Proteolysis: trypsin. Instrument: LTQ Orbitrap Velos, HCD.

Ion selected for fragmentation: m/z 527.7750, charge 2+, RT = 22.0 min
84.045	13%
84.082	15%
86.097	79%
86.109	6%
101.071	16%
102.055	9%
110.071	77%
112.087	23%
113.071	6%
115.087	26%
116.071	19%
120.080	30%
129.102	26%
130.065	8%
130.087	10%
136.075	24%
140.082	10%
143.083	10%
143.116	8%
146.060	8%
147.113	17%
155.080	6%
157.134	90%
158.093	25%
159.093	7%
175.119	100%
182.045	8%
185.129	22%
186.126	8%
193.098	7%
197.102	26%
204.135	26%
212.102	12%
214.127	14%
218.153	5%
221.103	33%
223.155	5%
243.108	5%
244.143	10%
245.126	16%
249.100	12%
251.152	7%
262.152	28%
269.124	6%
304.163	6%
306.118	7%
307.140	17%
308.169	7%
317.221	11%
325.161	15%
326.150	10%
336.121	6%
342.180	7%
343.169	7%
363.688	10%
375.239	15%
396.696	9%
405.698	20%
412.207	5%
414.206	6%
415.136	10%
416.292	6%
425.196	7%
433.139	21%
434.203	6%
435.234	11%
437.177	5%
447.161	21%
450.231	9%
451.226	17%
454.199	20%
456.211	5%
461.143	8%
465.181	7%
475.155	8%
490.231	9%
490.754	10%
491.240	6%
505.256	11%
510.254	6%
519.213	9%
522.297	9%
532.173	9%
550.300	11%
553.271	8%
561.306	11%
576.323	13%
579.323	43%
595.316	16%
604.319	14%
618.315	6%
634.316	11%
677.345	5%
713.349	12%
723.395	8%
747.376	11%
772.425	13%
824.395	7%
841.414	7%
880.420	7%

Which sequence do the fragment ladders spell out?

The precursor's neutral mass is 1053.535 Da, given m/z 527.7750 and charge 2+.

y ladder as read from the C-terminus, with water plus a proton (19.018) as the base:
y1 175.119: +156.101 = R
y2 304.163: +129.044 = E
y3 451.226: +147.063 = F
y4 550.300: +99.074 = V
y5 713.349: +163.049 = Y
y6 841.414: +128.065 = Q
From: last y ion; to: whole peptide (MH+); difference: 213.13 = a gap that fits G + R, or N + V (order open)

The b ions, taken from the N-terminus, build up from a proton (1.007):
b2 214.127: +213.120 = a gap that fits G + R, or N + V (order open)
b3 342.180: +128.053 = Q
b4 505.256: +163.076 = Y
b5 604.319: +99.063 = V
b7 880.420: +276.101 = a gap that fits E + F (order open)
Mass difference, last b ion to MH+ minus H2O: 156.11 = R

The steps fix [gap 213.120]QYVFER, where a mass stands for residues that they leave open.

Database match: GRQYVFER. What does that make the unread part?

213.120 Da is GR, whose residues add up to 213.123.
Calculated mass 1053.536 Da; observed 1053.535 Da.

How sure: firm
Annotated peaks: immonium E-H2O 84.045 | immonium Q 101.071 | immonium E 102.055 | immonium R-NH3 112.087 | immonium F 120.080 | immonium Y 136.075 | y1-NH3 158.093 | y1 175.119 | b2-NH3 197.102 | b2 214.127 | y2 304.163 | b3-NH3 325.161 | b3 342.180 | y6-H2O^2 412.207 | y3-NH3 434.203 | y3 451.226 | y7-NH3^2 490.754 | b4 505.256 | y4 550.300 | a5 576.323 | b5 604.319 | y5 713.349 | y6-NH3 824.395 | y6 841.414 | b7 880.420